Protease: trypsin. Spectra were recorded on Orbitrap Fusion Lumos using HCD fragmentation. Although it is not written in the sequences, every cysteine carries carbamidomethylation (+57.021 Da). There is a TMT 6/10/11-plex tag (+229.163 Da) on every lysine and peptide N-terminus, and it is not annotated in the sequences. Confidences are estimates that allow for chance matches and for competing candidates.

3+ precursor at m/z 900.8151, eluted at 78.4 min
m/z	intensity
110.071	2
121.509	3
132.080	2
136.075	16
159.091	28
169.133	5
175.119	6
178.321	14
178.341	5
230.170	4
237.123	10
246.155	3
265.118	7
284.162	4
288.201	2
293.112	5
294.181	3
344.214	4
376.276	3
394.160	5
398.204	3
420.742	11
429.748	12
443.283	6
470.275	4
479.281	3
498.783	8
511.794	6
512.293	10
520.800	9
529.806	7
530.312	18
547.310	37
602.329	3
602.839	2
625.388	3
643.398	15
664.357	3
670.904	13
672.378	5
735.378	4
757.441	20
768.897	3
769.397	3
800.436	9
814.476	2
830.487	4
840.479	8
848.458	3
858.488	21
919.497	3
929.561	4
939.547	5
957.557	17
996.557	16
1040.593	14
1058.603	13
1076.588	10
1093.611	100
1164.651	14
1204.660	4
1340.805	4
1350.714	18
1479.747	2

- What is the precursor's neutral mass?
  2699.423 Da, from (m/z − 1.00728) × 3.

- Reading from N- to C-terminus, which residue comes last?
  Arginine (R).

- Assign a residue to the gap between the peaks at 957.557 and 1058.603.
  The residue matching the gap of 101.046 is threonine (T), residue mass 101.048.

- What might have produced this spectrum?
  NVSINTVTYEWAPPVQNQALAR, 99%

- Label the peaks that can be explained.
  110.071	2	n/a
121.509	3	n/a
132.080	2	n/a
136.075	16	imm Y
159.091	28	imm W
169.133	5	n/a
175.119	6	y1
178.321	14	n/a
178.341	5	n/a
230.170	4	intact tag
237.123	10	internal-TY-CO
246.155	3	y2
265.118	7	internal-TY
284.162	4	n/a
288.201	2	n/a
293.112	5	internal-YE
294.181	3	internal-PPV
344.214	4	b1
376.276	3	n/a
394.160	5	internal-TYE
398.204	3	n/a
420.742	11	n/a
429.748	12	n/a
443.283	6	b2
470.275	4	n/a
479.281	3	n/a
498.783	8	y9^2
511.794	6	n/a
512.293	10	n/a
520.800	9	n/a
529.806	7	n/a
530.312	18	b3
547.310	37	y10^2
602.329	3	n/a
602.839	2	n/a
625.388	3	b4-H2O
643.398	15	b4
664.357	3	n/a
670.904	13	n/a
672.378	5	y6
735.378	4	n/a
757.441	20	b5
768.897	3	n/a
769.397	3	n/a
800.436	9	y7
814.476	2	n/a
830.487	4	a6
840.479	8	b6-H2O
848.458	3	n/a
858.488	21	b6
919.497	3	n/a
929.561	4	a7
939.547	5	b7-H2O
957.557	17	b7
996.557	16	y9
1040.593	14	b8-H2O
1058.603	13	b8
1076.588	10	y10-NH3
1093.611	100	y10
1164.651	14	y11
1204.660	4	n/a
1340.805	4	n/a
1350.714	18	b10
1479.747	2	n/a